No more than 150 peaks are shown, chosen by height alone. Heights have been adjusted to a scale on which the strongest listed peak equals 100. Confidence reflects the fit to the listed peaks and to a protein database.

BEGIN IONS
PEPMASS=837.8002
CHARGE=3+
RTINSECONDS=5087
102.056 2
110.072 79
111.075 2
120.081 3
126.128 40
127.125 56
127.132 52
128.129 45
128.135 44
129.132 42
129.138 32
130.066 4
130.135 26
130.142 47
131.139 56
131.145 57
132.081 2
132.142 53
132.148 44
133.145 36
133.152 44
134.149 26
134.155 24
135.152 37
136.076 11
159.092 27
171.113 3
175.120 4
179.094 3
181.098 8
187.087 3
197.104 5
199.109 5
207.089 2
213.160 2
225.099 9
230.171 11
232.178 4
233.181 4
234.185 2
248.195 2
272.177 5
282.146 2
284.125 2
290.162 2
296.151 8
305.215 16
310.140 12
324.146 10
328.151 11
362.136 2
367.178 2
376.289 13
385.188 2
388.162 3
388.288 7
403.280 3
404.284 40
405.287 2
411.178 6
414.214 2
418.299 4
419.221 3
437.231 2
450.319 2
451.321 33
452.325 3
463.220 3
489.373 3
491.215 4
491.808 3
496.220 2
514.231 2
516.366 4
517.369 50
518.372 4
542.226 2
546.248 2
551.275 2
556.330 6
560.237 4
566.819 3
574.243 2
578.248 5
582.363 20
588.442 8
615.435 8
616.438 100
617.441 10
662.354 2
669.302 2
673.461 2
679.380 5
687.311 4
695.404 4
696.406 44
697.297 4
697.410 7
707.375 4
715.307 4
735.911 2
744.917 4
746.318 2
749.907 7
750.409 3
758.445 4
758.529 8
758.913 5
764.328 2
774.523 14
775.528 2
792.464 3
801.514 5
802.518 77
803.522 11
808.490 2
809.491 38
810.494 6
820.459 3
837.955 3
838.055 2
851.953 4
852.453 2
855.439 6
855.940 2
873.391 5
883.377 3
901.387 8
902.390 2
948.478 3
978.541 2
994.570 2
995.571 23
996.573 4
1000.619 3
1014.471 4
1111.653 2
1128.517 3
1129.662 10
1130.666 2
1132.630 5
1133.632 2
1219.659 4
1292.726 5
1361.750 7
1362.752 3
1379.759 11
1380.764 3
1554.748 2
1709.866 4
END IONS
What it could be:
  [+304.2071]-VLVWPTEYSHWINMK[+304.2071]: 99%
Modifications: a TMTpro tag on the N-terminus and a TMTpro tag on K15; Calculated monoisotopic mass: 2510.3641 Da; Error: +5.8 ppm; Bond coverage: 13 of 14; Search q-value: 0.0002; From protein: UDP-glucuronosyltransferase (Ugt2b1, Q8R084); Location: 26-40; Observed mass: 2510.379 Da; Stretches of unproven order: P5-T6
Interpreted peaks: 616.438 b3+, 110.072 Imm-H, 802.518 b4+, 131.145 reporter, 131.139 reporter, 127.125 reporter, 132.142 reporter, 127.132 reporter, 517.369 b2+, 130.142 reporter, 128.129 reporter, 128.135 reporter, 133.152 reporter, 696.406 y3+, 132.148 reporter, 129.132 reporter, 126.128 reporter, 404.284 b1+, 809.491 y4+, 135.152 reporter, 133.145 reporter, 451.321 y1+, 129.138 reporter, 159.092 Imm-W, 134.149 reporter, 130.135 reporter, 134.155 reporter, 995.571 y5+, 582.363 y2+, 305.215 whole tag, 774.523 a4+, 376.289 a1+, 310.140 internal-PTE-H2O, 136.076 Imm-Y, 803.522 b4+ isotope, 328.151 internal-PTE, 1379.759 b9+, 617.441 b3+ isotope, 324.146 internal-HW, 1129.662 b7+, 225.099 internal-SH, 588.442 a3+, 181.098 internal-PT-H2O, 296.151 internal-HW-CO, 749.907 b10-H2O++, 1361.750 b9-H2O+, 697.410 y3+ isotope, 411.178 internal-SHW, 810.494 y4+ isotope, 855.439 y11++, 758.913 b10++, 679.380 y3-NH3+, 199.109 internal-PT, 578.248 internal-PTEYS, 1132.630 y6+, 197.104 internal-SH-CO, 1292.726 b8+, 1709.866 y11+, 491.215 internal-PTEY, 715.307 internal-PTEYSH, 518.372 b2+ isotope, 1219.659 y7+, 996.573 y5+ isotope, 851.953 b11++, 948.478 y12++, 566.819 y6++, 1380.764 b9+ isotope, 1362.752 b9-H2O+ isotope, 489.373 a2+, 388.162 internal-YSH, 171.113 internal-PT-CO, 750.409 b10-H2O++ isotope, 452.325 y1+ isotope, 792.464 y4-NH3+, 1000.619 b6+, 852.453 b11++ isotope, 1130.666 b7+ isotope, 367.178 internal-WPT-H2O, 414.214 internal-WIN, 385.188 internal-WPT, 514.231 internal-WPTE, 437.231 internal-HWI, 102.056 Imm-E, 405.287 b1+ isotope, 213.160 internal-LV, 207.089 internal-SH-H2O, 978.541 y5-NH3+, 574.243 internal-YSHW, 855.940 y11++ isotope, 775.528 a4+ isotope, 1133.632 y6+ isotope, 1111.653 b7-H2O+, 111.075 Imm-H isotope, 551.275 internal-HWIN

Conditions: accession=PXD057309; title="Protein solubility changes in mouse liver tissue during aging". In terms of species, the sample is from Mus musculus. Sample conditions: run type: fraction series; material: liver; fraction: 22. The digest was prepared with trypsin. Fragment spectra were generated by HCD and measured on Orbitrap Exploris 480.